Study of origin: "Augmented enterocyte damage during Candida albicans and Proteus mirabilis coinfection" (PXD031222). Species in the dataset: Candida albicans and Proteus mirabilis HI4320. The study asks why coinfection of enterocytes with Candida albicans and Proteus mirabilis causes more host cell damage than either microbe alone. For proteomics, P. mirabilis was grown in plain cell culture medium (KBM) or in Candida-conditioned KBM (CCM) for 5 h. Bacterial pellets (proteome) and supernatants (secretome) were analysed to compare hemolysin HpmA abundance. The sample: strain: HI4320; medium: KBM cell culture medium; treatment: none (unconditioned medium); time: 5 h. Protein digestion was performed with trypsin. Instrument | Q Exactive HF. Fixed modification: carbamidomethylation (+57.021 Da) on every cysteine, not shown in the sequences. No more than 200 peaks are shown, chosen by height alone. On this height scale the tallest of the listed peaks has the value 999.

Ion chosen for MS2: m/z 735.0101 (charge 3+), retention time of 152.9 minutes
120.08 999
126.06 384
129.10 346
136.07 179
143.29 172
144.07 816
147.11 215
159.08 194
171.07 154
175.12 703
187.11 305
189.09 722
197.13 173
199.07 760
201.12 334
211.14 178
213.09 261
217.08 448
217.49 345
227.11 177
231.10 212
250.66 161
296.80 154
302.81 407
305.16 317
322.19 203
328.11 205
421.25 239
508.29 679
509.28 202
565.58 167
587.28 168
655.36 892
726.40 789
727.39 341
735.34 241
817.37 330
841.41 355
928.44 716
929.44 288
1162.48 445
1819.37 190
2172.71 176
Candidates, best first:
1. DTETESRLDDLSDAFSVFR [secure, 99%]
Molecular formula: C93H143N25O37; Theoretical neutral mass: 2202.0077 Da; Share of listed intensity explained: 60%; Protein's organism: Proteus mirabilis; Measured neutral mass: 2202.008 Da; Residues the ladder does not order: D1-T2, E3-D10
Fragment matches: imm. F = 120.08 | y1 = 175.12 | internal SV = 187.11 | a2 = 189.09 | b2-18 = 199.07 | internal LS = 201.12 | b2 = 217.08 | y2-17 = 305.16 | y2 = 322.19 | b3-18 = 328.11 | y3 = 421.25 | y4 = 508.29 | y5 = 655.36 | y6 = 726.40 | y7 = 841.41 | y8 = 928.44 | y8 13C = 929.44 | b10 = 1162.48